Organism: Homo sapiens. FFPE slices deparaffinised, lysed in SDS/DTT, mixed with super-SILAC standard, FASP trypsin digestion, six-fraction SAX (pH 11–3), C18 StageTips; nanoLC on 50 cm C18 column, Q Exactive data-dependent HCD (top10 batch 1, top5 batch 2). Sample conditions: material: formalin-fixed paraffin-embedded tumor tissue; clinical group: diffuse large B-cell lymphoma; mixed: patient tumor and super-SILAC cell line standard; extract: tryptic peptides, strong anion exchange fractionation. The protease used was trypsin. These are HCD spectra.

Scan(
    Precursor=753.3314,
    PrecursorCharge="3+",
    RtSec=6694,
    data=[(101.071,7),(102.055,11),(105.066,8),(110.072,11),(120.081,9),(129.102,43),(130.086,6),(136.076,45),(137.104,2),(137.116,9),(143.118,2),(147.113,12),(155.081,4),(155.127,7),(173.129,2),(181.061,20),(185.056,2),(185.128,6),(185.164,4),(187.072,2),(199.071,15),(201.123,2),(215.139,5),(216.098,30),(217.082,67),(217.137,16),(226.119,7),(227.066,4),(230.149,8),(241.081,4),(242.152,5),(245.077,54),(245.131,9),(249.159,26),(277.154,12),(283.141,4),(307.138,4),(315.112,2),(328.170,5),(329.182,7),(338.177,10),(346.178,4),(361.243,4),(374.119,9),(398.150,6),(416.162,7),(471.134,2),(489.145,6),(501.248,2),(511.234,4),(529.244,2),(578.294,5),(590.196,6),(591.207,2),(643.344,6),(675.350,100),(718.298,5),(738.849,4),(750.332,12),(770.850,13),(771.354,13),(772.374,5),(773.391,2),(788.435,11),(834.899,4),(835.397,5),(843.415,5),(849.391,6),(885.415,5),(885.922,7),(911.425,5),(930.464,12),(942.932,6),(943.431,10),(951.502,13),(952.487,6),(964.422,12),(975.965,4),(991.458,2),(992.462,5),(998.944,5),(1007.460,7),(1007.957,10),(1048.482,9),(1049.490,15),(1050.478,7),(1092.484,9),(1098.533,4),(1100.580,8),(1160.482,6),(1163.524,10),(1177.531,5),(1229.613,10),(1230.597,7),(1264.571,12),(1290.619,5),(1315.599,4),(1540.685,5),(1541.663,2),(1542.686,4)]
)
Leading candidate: DEEDTKPQGC[Carbamidomethyl]M[Oxidation]YLPGC[Carbamidomethyl]TIK, 0.99
Modifications: carbamidomethylation on C10, oxidation on M11 and carbamidomethylation on C16
Calculated monoisotopic mass: 2256.9701 Da
Precursor mass error: +1.0 ppm
Matched intensity: 60%
Protein: Rho GTPase-activating protein 25 (ARHGAP25, P42331)
Residues: 80-98
Species: Homo sapiens
Measured neutral mass: 2256.972 Da
Peak labels:
y1: 147.113
y3: 361.243
y5: 578.294
y6: 675.350
y6++: 338.177
y7: 788.435
y8: 951.502
y9: 1098.533
y11: 1315.599
y13: 1540.685
y13++: 770.850
y14++: 834.899
y15++: 885.415
y16++: 942.932
y17++: 1007.460
b2: 245.077
b3: 374.119
b4: 489.145
b5: 590.196
b6: 718.298
y1-H2O: 129.102
y1-NH3: 130.086
y13-CH4SO++: 738.849
y17-NH3++: 998.944
b2-H2O: 227.066
b4-H2O: 471.134
a2: 217.082
int(PG): 155.081
int(TI): 215.139
int(PQ): 226.119
int(TK): 230.149
int(YL-CO): 249.159
int(YL): 277.154
int(PQG): 283.141
int(PGC[Carbamidomethyl]): 315.112
int(PGC[Carbamidomethyl]T): 416.162
int(PGC[Carbamidomethyl]TI): 529.244
imm(Q): 101.071
imm(E): 102.055
imm(Y): 136.076
y13++ iso1: 771.354
y14++ iso1: 835.397
y15++ iso1: 885.922
y16++ iso1: 943.431
y17++ iso1: 1007.957